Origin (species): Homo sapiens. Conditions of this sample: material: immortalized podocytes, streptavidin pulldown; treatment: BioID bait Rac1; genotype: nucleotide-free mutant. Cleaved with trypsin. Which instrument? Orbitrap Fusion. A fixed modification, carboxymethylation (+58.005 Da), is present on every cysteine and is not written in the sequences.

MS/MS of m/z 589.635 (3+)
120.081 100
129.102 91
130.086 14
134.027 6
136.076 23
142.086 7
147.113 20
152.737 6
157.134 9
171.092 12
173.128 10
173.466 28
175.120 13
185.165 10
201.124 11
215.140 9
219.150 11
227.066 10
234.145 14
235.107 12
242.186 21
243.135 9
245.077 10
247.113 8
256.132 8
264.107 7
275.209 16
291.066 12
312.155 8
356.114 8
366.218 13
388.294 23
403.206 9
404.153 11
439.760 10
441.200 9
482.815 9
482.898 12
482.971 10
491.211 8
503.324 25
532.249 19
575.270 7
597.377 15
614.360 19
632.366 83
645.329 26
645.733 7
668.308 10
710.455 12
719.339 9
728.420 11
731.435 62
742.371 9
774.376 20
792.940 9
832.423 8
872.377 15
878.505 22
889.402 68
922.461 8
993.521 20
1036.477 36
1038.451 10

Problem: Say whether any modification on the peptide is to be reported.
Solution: None to report.

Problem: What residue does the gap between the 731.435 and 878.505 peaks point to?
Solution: A difference of 147.070 is observed; it matches phenylalanine (F), residue mass 147.068.

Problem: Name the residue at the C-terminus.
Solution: Lysine, written K.

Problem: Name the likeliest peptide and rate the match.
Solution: KLCELEDFVEDLKK, near certain

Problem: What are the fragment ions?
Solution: y1 at 147.113, y2 at 275.209, y3 at 388.294, y4 at 503.324, y5 at 632.366, y6 at 731.435, y6²⁺ at 366.218, y7 at 878.505, y7²⁺ at 439.760, y8 at 993.521, b2 at 242.186, b3 at 403.206, b4 at 532.249, b5 at 645.329, b6 at 774.376, b7 at 889.402, b8 at 1036.477, y1-H2O at 129.102, y1-NH3 at 130.086, y5-H2O at 614.360, b7-NH3 at 872.377, internal EL-CO at 215.140, internal ED-H2O at 227.066, internal EL at 243.135, internal ED at 245.077, internal CE at 291.066, internal LCE at 404.153, immonium F at 120.081

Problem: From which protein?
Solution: Sickle tail protein homolog (KIAA1217, Q5T5P2), residues 724 to 737.

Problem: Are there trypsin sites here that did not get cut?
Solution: Missed sites: 2, after K1 and K13.